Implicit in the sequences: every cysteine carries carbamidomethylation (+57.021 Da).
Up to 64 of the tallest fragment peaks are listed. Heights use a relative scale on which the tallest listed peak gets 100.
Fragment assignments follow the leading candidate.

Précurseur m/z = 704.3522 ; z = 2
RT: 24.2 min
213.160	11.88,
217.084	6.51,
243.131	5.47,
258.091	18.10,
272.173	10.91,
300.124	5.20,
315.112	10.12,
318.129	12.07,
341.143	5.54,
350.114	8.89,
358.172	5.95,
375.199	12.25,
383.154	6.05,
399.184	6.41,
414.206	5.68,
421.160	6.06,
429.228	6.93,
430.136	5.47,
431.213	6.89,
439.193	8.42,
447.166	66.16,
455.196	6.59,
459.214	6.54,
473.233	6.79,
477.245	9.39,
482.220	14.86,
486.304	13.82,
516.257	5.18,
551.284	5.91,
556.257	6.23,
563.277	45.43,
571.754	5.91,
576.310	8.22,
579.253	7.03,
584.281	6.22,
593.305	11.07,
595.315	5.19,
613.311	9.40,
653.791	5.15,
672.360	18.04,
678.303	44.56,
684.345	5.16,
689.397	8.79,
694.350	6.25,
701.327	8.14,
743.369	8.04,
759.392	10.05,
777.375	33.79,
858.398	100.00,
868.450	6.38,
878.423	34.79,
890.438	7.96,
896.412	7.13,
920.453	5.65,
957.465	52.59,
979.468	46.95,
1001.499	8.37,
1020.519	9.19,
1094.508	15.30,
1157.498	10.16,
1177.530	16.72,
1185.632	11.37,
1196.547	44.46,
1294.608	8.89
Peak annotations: 213.16 = b2 | 318.13 = int TDT | 358.17 = y3-NH3 | 375.20 = y3 | 429.23 = b4 | 459.21 = y4-NH3 | 563.28 = y5 | 613.31 = b6-H2O | 678.30 = y6 | 777.38 = y7 | 878.42 = y8 | 979.47 = y9 | 1094.51 = y10 | 1177.53 = y11-H2O | 1294.61 = y12
Top candidate: LVTDTTVDSTNNK (confident)
Formula: C57H98N16O25
Theoretical neutral mass: 1406.6889 Da
Precursor mass error: +0.7 ppm
Explained intensity: 33%
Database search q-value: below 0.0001
Order not shown by the fragments: S9-T10, N11-K13

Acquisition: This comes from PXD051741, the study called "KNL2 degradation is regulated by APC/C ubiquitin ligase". The sample comes from Arabidopsis thaliana. Sample details: extract: IgG bead affinity purification, in-gel tryptic digest. The proteins underwent trypsin digestion. The instrument was maXis.